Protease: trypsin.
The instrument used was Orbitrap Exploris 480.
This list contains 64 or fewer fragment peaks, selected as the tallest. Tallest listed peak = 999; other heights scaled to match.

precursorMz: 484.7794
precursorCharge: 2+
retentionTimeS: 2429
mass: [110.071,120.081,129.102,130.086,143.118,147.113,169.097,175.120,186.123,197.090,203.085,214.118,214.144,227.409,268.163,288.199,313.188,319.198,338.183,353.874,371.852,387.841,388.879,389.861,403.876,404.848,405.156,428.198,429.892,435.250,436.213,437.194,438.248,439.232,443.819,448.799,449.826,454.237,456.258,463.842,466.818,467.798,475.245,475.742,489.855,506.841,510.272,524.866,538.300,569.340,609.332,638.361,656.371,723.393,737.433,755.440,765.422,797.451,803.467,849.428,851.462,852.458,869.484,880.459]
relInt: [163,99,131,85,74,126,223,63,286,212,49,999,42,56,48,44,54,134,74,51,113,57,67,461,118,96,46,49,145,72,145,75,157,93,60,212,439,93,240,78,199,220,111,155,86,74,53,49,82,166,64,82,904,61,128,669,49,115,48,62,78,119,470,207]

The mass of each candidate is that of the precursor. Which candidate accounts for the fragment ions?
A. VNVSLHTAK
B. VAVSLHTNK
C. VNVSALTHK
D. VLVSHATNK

A fits best. Matched fragment ions of the b and y series: 10 for A, 3 for B, 8 for C and 3 for D.

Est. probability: 0.99
Fragment annotation: 110.071 (Imm-H), 129.102 (y1-H2O), 130.086 (y1-NH3), 147.113 (y1), 186.123 (a2), 197.090 (b2-NH3), 214.118 (b2), 313.188 (b3), 319.198 (y3), 338.183 (internal SLH), 435.250 (y8^2), 438.248 (y4-H2O), 439.232 (y4-NH3), 456.258 (y4), 569.340 (y5), 638.361 (y6-H2O), 656.371 (y6), 737.433 (y7-H2O), 755.440 (y7), 851.462 (y8-H2O), 852.458 (y8-NH3), 869.484 (y8)